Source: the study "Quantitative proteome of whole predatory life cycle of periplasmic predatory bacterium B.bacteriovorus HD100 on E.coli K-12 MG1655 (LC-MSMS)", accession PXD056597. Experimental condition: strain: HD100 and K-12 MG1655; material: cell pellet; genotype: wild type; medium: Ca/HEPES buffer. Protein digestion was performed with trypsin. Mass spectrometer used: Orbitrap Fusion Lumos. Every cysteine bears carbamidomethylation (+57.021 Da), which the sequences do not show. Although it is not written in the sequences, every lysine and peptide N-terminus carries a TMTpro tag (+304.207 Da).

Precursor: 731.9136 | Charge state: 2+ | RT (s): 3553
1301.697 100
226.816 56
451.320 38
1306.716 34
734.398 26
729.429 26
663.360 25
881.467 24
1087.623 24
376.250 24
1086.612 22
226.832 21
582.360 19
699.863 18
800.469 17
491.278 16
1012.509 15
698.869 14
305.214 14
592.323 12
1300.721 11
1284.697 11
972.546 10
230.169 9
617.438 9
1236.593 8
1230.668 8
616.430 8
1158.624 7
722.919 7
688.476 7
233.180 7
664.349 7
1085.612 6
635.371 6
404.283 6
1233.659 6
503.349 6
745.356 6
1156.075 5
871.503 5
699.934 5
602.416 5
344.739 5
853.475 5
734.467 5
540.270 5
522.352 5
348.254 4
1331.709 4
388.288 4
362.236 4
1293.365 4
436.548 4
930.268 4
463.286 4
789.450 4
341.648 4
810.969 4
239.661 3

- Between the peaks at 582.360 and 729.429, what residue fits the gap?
  The gap amounts to 147.069; the matching residue is phenylalanine (F) at residue mass 147.068.

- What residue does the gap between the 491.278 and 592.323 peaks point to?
  Here the gap is 101.045, a match for threonine (T) with its residue mass of 101.048.

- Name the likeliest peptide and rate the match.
  1) GETAAFMK, secure, 99%

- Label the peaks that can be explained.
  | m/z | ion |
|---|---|
| 305.214 | tag ion |
| 362.236 | b1 |
| 451.320 | y1 |
| 463.286 | a2 |
| 491.278 | b2 |
| 582.360 | y2 |
| 592.323 | b3 |
| 635.371 | a4 |
| 663.360 | b4 |
| 729.429 | y3 |
| 734.398 | b5 |
| 800.469 | y4 |
| 853.475 | a6 |
| 871.503 | y5 |
| 881.467 | b6 |
| 972.546 | y6 |
| 1012.509 | b7 |

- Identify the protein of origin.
  Putative helicase/SNF2 family domain protein (Bd1666, Q6MMG5), residues 422 to 429.